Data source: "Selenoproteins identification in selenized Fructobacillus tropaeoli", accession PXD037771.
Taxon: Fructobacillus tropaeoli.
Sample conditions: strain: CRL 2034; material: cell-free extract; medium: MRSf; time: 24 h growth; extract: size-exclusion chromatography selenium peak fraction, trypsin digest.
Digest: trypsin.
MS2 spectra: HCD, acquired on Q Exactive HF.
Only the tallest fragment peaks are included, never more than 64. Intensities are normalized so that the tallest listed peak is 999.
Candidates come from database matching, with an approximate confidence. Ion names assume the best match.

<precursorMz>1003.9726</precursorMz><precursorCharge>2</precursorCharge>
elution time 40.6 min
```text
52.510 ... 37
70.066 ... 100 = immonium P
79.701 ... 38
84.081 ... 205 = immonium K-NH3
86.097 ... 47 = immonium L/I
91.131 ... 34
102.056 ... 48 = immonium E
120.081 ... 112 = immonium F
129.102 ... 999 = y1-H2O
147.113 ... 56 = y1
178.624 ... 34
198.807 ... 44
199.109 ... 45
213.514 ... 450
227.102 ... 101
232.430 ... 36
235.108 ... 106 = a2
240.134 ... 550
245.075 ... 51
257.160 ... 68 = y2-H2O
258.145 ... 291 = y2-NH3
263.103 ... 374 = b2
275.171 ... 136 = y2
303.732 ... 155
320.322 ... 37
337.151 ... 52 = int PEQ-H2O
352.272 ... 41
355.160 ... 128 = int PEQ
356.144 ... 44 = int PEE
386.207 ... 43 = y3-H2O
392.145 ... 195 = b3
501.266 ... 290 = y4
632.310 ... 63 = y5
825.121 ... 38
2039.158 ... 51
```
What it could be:
1. FDEKPEESVISNMPEQK (fairly confident, 90%)
Chemical formula: C86H135N21O32S
Share of listed intensity explained: 66%
Backbone bonds with an ion: 6 of 16
Measured neutral mass: 2005.931 Da